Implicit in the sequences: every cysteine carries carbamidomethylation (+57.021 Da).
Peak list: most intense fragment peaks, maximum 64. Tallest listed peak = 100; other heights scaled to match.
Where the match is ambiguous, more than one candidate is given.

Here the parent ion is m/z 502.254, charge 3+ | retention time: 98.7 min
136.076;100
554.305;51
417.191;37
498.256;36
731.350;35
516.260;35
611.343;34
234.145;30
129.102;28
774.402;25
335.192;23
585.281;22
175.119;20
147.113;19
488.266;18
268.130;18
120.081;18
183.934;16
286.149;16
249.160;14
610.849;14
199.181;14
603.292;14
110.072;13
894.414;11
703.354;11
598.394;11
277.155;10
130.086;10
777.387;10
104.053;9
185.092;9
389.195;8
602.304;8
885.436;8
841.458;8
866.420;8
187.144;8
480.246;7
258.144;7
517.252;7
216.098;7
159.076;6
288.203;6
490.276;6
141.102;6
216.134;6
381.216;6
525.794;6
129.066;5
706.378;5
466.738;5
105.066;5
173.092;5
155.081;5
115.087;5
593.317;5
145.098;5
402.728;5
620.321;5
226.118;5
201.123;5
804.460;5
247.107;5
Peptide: REMVSQYLYTSK [0.99]
Elemental formula: C66H105N17O21S
Theoretical neutral mass: 1503.7392 Da
Protein match: Protein diaphanous homolog 1 (DIAPH1, O60610)
Protein's organism: Homo sapiens
Interpreted peaks:
imm M: 104.053
y_1-H2O+: 129.102
y_1-NH3+: 130.086
imm Y: 136.076
y_1+: 147.113
int(SQ): 216.098
y_2-H2O+: 216.134
y_2+: 234.145
int(YL-CO): 249.160
int(YL): 277.155
b_2+: 286.149
y_3+: 335.192
a_3+: 389.195
b_3+: 417.191
y_4-H2O+: 480.246
a_4+: 488.266
y_4+: 498.256
b_4+: 516.260
b_5-H2O+: 585.281
b_5+: 603.292
y_5+: 611.343
a_6+: 703.354
b_6+: 731.350
y_6+: 774.402
a_7+: 866.420
y_7-NH3+: 885.436
b_7+: 894.414

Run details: Organism(s): Homo sapiens. The sample: material: high-grade serous ovarian tumour tissue; clinical group: high-grade serous ovarian cancer. Enzyme used for proteolysis: trypsin. The technique used to fragment the peptides was HCD.